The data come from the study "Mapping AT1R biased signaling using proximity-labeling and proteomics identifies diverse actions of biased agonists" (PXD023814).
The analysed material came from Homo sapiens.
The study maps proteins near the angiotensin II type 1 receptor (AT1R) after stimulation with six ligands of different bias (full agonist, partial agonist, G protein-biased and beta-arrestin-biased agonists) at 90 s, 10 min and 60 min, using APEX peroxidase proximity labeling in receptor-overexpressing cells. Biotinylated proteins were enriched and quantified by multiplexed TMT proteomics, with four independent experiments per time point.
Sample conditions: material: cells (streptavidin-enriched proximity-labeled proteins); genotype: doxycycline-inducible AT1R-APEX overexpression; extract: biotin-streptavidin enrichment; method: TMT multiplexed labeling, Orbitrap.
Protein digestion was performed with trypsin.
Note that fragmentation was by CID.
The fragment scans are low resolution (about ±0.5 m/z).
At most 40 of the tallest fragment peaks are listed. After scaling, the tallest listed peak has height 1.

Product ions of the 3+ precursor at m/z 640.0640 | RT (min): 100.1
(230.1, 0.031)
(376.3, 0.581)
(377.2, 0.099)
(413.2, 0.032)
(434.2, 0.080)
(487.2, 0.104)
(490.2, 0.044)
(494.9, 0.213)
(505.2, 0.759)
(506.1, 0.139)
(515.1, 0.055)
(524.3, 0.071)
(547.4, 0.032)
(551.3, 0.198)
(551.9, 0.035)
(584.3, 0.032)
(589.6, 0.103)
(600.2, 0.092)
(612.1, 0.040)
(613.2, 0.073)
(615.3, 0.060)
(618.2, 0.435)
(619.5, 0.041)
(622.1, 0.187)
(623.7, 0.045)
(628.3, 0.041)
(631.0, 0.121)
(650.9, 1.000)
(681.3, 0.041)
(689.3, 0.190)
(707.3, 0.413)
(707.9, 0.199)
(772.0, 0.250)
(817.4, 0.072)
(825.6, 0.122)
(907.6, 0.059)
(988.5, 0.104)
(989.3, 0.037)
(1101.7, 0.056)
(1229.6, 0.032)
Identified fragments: 376.3 y1 +K[TMT6plex]; 505.2 y2 +E; 618.2 y3 +L; 689.3 y4 +A; 817.4 y5 +Q; 547.4 y7++ +YL; 584.3 b3 +[TMT6plex]-QLL; 825.6 b5 +QL; 988.5 b6 +Y; 494.9 b6++; 1101.7 b7 +L; 551.3 b7++; 1229.6 b8 +Q; 615.3 b8++; 650.9 b9++ +A; 707.3 b10++ +L; 487.2 y2-H2O; 600.2 y3-H2O; 772.0 b11++ or y11-H2O++; 377.2 y1 isotope; 506.1 y2 isotope; 989.3 b6 isotope
Candidate: [TMT6plex]-QLLQLYLQALEK[TMT6plex] [0.99]
Modified residues: a TMT 6/10/11-plex tag on the N-terminus and a TMT 6/10/11-plex tag on K12; Elemental formula: C84[13C]8H154N18[15N]2O23; Matched intensity: 79%; Cleavages seen: 8 of 11; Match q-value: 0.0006; Observed mass: 1917.170 Da; Residues the ladder does not order: Q1-L3, Q4-L5